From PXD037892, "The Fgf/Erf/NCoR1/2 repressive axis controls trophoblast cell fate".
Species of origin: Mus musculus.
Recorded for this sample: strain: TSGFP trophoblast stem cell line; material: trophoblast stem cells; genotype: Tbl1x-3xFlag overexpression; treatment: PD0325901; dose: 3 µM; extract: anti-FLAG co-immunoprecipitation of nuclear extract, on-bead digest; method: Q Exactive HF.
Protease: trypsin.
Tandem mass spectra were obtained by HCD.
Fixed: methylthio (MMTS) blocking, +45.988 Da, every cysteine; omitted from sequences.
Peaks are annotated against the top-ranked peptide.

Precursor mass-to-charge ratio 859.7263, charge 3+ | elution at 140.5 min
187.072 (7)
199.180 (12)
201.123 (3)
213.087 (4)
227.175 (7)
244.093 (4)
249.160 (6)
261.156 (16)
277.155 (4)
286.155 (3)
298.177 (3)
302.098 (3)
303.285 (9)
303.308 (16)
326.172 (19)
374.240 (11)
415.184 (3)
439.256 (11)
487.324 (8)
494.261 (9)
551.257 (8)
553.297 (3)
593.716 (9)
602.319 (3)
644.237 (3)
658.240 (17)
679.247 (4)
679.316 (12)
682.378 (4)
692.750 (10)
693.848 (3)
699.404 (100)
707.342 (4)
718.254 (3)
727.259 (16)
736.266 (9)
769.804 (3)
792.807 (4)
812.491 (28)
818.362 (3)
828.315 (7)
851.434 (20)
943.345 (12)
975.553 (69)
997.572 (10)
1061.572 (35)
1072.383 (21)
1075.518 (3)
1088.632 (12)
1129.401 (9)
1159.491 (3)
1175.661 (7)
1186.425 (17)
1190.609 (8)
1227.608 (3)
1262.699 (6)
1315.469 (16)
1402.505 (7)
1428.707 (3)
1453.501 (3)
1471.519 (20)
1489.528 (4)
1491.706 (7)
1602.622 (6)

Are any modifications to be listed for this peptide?
No reportable modification.

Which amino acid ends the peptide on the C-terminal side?
Lysine, i.e. K.

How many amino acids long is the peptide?
23 residues long.

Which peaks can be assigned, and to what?
187.07 [internal EG] | 199.18 [internal II-CO] | 201.12 [internal SI] | 213.09 [internal PD] | 227.18 [internal II] | 244.09 [internal EGG] | 249.16 [internal IY-CO] | 261.16 [y2] | 277.16 [internal IY] | 302.10 [internal DEG] | 326.17 [internal IPD] | 374.24 [y3] | 439.26 [internal IPDI] | 487.32 [y4] | 551.26 [b5] | 553.30 [internal PDIIN] | 593.72 [b11++] | 658.24 [b12++] | 679.32 [b6] | 682.38 [y6-NH3] | 692.75 [b13-H2O++] | 699.40 [y6] | 736.27 [b14-H2O++] | 792.81 [b15-H2O++] | 812.49 [y7] | 828.32 [b7] | 943.35 [b8] | 975.55 [y8] | 1072.38 [b9] | 1088.63 [y9] | 1129.40 [b10] | 1175.66 [y10] | 1186.43 [b11] | 1262.70 [y11] | 1315.47 [b12] | 1402.51 [b13] | 1471.52 [b14-H2O] | 1489.53 [b14] | 1602.62 [b15]

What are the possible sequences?
1. ANDHIQCDEGGESSIYIPDIINK (prob. 0.99)

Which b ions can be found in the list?
b5, b6, b7, b8, b9, b10, b11, b12, b13, b14 and b15.

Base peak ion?
The signal at m/z 699.404 is annotated y6: the last 6 residues (PDIINK), charge 1+.

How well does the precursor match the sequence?
Compared with the calculated m/z (859.7247), the error amounts to +1.8 ppm.